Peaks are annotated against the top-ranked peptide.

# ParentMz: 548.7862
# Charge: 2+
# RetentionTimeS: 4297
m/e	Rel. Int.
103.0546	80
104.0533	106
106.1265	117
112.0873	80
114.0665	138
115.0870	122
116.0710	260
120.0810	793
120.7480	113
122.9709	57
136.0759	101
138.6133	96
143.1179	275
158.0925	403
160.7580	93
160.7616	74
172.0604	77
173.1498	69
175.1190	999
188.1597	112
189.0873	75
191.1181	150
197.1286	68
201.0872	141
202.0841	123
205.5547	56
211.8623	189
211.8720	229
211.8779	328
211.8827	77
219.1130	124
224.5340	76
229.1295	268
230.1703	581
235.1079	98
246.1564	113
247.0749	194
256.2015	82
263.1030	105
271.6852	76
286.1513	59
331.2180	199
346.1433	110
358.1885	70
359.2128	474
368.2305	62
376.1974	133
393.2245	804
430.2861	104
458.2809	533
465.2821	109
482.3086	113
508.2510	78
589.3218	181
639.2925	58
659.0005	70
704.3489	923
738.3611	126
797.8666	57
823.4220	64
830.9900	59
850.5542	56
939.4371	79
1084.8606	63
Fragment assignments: 175.12 (y1 +R); 246.16 (y2 +A); 393.22 (y3 +F); 508.25 (y4 +D); 639.29 (y5 +M); 738.36 (y6 +V); 359.21 (b1 +(tmt)-E); 458.28 (b2 +V); 589.32 (b3 +M); 704.35 (b4 +D); 158.09 (y1-17); 229.13 (y2-17); 376.20 (y3-17); 331.22 (a1); 430.29 (a2); 191.12 (internal FA-28); 219.11 (internal FA); 235.11 (internal DF-28); 247.07 (internal MD); 263.10 (internal DF); 346.14 (internal VMD); 104.05 (Imm-M); 112.09 (Imm-R-17); 120.08 (Imm-F); 230.17 (whole tag)
Match: (tmt)-EVMDFAR
Estimated confidence: 0.99
Elemental formula: C45[13C]4H78N11[15N]O14S | Calculated mass: 1095.5586 Da | Precursor mass error: -0.7 ppm | Bond coverage: 6 of 6 | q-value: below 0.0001 | Order not fixed by the main ion series: none

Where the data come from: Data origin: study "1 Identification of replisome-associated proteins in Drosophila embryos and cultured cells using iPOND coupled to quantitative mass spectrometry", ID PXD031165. Organism(s): Drosophila melanogaster. Recorded for this sample: material: whole embryos; time: 3-5 h after egg laying (post-MZT); extract: iPOND streptavidin pull-down of EdU-labelled nascent chromatin; multiplexed conditions: EdU pulse and thymidine chase replicates. The enzyme used for digestion was trypsin. The technique used to fragment the peptides was HCD.